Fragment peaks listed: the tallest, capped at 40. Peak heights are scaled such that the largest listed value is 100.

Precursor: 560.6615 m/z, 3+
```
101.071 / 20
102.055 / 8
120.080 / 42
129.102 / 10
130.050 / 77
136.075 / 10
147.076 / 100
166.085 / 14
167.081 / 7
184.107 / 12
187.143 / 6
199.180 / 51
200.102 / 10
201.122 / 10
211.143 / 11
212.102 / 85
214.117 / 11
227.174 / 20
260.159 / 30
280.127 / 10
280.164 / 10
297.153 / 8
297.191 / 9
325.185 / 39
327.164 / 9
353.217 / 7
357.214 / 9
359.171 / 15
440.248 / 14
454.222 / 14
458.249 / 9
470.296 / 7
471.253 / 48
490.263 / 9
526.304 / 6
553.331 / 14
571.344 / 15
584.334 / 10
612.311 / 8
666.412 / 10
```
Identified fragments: 147.08 y1, 260.16 y2, 471.25 y4, 584.33 y5, 227.17 b2, 470.30 b5, 571.34 b6, 130.05 y1-NH3, 353.22 b4-H2O, 553.33 b6-H2O, 666.41 b7-H2O, 199.18 a2, 184.11 internal PN-CO, 200.10 internal AQ, 201.12 internal LS, 211.14 internal LP, 212.10 internal PN, 214.12 internal GGV, 325.19 internal LPN, 357.21 internal LSGV, 101.07 Q immonium
Sequences that fit:
#1 LLSGVTIAQGGVLPNIQ (probable)
Molecular formula: C75H130N20O23
Calculated mass: 1678.9618 Da
Precursor error: +0.5 ppm
Bonds covered: 7 of 16
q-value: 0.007
Neutral mass: 1678.963 Da
Residues the ladder does not order: S3-V5, I7-V12, P14-N15

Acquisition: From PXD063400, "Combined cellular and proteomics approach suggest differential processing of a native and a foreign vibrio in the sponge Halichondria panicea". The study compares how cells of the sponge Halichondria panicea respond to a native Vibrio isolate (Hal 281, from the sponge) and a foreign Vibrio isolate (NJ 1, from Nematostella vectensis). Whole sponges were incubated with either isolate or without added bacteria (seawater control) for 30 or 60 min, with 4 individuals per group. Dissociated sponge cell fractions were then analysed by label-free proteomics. The sample: organism: Halichondria panicea; material: dissociated sponge cells. The protein sample was treated with trypsin for digestion. Fragment spectra were generated by HCD and measured on Q Exactive Plus.